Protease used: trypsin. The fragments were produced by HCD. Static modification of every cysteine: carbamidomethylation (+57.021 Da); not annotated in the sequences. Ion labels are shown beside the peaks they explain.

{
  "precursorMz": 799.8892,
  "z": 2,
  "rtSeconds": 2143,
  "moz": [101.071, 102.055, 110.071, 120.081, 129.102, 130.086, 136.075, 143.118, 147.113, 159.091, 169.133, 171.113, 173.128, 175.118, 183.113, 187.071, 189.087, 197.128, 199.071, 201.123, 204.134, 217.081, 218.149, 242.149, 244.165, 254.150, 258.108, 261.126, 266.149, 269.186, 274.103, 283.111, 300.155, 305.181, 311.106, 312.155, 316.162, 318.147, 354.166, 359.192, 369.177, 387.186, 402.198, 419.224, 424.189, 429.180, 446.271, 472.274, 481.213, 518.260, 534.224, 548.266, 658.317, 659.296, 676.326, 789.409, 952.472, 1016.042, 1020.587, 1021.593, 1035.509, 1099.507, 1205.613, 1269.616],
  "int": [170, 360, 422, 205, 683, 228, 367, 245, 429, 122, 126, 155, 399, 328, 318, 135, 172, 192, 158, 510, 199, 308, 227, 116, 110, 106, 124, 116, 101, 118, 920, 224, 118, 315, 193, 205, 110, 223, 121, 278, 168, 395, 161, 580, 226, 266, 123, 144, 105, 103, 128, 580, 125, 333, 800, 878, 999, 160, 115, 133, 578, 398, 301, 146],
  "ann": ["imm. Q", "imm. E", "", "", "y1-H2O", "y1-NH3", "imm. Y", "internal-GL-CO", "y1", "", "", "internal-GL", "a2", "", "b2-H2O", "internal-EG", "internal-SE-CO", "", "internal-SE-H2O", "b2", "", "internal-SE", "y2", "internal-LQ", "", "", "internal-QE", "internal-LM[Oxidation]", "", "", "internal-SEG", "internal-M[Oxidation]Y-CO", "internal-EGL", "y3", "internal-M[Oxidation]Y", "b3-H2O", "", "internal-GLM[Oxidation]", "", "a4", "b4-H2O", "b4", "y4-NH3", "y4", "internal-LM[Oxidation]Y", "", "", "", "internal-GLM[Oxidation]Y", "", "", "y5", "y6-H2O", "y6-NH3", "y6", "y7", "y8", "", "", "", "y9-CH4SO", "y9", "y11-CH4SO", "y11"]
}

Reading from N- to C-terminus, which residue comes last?
That is lysine (K).

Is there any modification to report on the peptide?
Yes; oxidation on M6.

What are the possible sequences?
- ISEGLM[Oxidation]YLQENSAK (prob. 99%)

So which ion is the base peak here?
The ion y8 gives the peak at m/z 952.472; it corresponds to the last 8 residues (YLQENSAK), charge 1+.

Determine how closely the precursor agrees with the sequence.
Calculated m/z 799.8902 implies an error of -1.2 ppm.